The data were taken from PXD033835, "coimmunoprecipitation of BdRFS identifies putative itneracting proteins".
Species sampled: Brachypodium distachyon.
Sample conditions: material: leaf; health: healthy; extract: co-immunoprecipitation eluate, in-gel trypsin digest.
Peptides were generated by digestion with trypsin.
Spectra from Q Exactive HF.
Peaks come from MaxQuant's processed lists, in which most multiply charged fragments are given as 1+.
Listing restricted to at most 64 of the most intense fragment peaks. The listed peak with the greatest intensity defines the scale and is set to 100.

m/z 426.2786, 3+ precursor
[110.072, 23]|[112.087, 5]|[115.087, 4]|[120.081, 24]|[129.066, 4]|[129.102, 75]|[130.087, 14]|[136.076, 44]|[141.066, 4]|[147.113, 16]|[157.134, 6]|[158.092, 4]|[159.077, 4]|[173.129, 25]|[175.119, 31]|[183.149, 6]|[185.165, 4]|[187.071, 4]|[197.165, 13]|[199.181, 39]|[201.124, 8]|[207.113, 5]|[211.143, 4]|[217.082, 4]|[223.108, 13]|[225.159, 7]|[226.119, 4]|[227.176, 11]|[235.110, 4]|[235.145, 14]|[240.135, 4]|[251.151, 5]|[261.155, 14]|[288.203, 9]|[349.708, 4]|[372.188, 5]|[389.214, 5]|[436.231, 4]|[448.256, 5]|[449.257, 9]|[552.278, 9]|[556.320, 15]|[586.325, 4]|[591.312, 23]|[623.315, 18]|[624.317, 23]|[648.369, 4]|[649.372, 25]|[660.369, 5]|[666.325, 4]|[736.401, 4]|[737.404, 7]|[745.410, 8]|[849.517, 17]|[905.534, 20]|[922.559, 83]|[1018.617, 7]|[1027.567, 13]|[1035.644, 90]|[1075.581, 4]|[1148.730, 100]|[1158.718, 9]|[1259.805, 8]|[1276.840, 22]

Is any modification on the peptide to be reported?
Nope.

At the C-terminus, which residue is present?
R (arginine).

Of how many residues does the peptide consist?
Number of residues: 11.

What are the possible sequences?
KLLPLRPGVQR
Posterior probability: 99%

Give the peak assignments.
175.119	y1
556.320	y5
922.559	y8
1035.644	y9
1148.730	y10
158.092	y1-17
905.534	y8-17
1018.617	y9-17
225.159	b2-17
112.087	immonium R-17

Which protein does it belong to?
Uncharacterized protein (LOC100823444, I1GYI2), residues 173 to 183.

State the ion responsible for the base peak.
m/z 1148.730 is y10: the last 10 residues (LLPLRPGVQR), charge 1+.